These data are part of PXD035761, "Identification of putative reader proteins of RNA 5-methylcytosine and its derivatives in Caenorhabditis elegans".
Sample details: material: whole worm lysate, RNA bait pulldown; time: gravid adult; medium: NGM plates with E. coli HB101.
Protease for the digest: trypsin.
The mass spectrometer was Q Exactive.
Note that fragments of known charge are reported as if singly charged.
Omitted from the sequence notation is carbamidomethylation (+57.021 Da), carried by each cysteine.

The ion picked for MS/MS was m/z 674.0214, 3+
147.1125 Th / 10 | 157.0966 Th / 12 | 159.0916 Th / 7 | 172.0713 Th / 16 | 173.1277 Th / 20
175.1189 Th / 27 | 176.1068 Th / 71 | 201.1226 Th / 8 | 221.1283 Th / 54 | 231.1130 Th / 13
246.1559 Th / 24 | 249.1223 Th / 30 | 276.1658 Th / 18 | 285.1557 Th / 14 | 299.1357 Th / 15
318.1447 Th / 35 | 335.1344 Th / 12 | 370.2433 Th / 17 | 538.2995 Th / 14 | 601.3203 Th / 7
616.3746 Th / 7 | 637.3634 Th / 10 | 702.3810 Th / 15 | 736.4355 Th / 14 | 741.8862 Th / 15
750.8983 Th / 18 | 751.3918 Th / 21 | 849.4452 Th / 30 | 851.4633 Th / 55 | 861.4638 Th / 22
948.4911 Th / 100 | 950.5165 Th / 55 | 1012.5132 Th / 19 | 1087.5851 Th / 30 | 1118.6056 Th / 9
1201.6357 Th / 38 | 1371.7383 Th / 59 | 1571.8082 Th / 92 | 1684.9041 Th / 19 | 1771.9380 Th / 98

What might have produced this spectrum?
- FTSLAEGINHVDVVYVTR (99%)

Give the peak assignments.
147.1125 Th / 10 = ? | 157.0966 Th / 12 = ? | 159.0916 Th / 7 = ? | 172.0713 Th / 16 = ? | 173.1277 Th / 20 = internal-SL-CO
175.1189 Th / 27 = y1 | 176.1068 Th / 71 = ? | 201.1226 Th / 8 = internal-SL | 221.1283 Th / 54 = a2 | 231.1130 Th / 13 = b2-H2O
246.1559 Th / 24 = ? | 249.1223 Th / 30 = b2 | 276.1658 Th / 18 = y2 | 285.1557 Th / 14 = internal-GIN | 299.1357 Th / 15 = ?
318.1447 Th / 35 = b3-H2O | 335.1344 Th / 12 = ? | 370.2433 Th / 17 = ? | 538.2995 Th / 14 = y4 | 601.3203 Th / 7 = y10²⁺
616.3746 Th / 7 = ? | 637.3634 Th / 10 = y5 | 702.3810 Th / 15 = ? | 736.4355 Th / 14 = y6 | 741.8862 Th / 15 = b14²⁺
750.8983 Th / 18 = y13²⁺ | 751.3918 Th / 21 = ? | 849.4452 Th / 30 = ? | 851.4633 Th / 55 = y7 | 861.4638 Th / 22 = ?
948.4911 Th / 100 = ? | 950.5165 Th / 55 = y8 | 1012.5132 Th / 19 = ? | 1087.5851 Th / 30 = y9 | 1118.6056 Th / 9 = ?
1201.6357 Th / 38 = y10 | 1371.7383 Th / 59 = y12 | 1571.8082 Th / 92 = y14 | 1684.9041 Th / 19 = y15 | 1771.9380 Th / 98 = y16

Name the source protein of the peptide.
Multifunctional protein pyr-1 (pyr-1, Q18990), residues 2086 to 2103.

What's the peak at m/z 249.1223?
m/z 249.1223 represents b2, namely the first 2 residues (FT), charge 1+.

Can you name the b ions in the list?
b2 and b14.

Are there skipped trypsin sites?
No site was missed.